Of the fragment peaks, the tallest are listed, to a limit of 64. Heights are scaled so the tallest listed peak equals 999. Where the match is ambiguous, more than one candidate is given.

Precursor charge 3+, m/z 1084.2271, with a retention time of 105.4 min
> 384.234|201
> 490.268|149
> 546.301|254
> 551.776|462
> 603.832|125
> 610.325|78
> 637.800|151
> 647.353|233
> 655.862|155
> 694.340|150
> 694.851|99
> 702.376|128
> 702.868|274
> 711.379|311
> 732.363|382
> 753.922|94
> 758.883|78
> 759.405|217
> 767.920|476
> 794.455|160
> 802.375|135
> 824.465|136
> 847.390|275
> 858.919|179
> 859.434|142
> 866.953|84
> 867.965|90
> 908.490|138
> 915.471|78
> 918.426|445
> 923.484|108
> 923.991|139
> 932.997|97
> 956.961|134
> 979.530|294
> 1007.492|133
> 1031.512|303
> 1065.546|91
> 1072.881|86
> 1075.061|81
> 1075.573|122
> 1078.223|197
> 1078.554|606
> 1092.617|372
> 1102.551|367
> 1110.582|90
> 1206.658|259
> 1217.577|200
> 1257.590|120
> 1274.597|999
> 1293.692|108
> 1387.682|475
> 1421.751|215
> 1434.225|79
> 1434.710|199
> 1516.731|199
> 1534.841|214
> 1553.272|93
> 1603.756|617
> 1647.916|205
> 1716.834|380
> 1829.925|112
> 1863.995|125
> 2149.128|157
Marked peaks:
y4: 546.301
y6 +AD: 732.363
y7 +D: 847.390
y8 +A: 918.426
y9 +L: 1031.512
y10 +A: 1102.551
y10^2+: 551.776
y11 +D: 1217.577
y12 +G: 1274.597
y12^2+: 637.800
y13 +L: 1387.682
y13^2+: 694.340
y14 +E: 1516.731
y15 +S: 1603.756
y15^2+: 802.375
y16 +L: 1716.834
y16^2+: 858.919
y17 +L: 1829.925
y17^2+: 915.471
y27^2+: 1434.225
b3 +LNR: 384.234
b5 +PE: 610.325
b7 +AL: 794.455
b8 +N: 908.490
b9 +A: 979.530
b9^2+: 490.268
b10 +L: 1092.617
b11 +N: 1206.658
b11^2+: 603.832
b12 +S: 1293.692
b12^2+: 647.353
b13 +Q: 1421.751
b13^2+: 711.379
b14 +L: 1534.841
b14^2+: 767.920
b15 +L: 1647.916
b15^2+: 824.465
b17 +SE: 1863.995
b20 +LGD: 2149.128
b20^2+: 1075.061
b21^2+ +A: 1110.582
b10-NH3: 1075.573
b13-H2O^2+: 702.376
b13-NH3^2+: 702.868
b14-NH3^2+: 759.405
b17-H2O^2+: 923.484
b17-NH3^2+: 923.991
parent-H2O^3+: 1078.223
parent-NH3^3+: 1078.554
Leading candidate: LNRPEALNALNSQLLSELGDALADADRNEK
Est. probability: 99%
Formula: C136H228N42O50
Calculated monoisotopic mass: 3249.6589 Da
Intensity explained: 88%
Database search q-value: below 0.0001
Protein: enoyl-CoA hydratase (Pden_4513, A1BAN3)
Position in protein: 19-48
Neutral mass: 3249.659 Da

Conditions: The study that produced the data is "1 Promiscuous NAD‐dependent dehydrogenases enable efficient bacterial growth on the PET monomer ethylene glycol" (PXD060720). Biological source: Paracoccus denitrificans SD1. Recorded for this sample: material: cells. The digestion used trypsin. Recorded with HCD fragmentation (instrument: Orbitrap Exploris 480).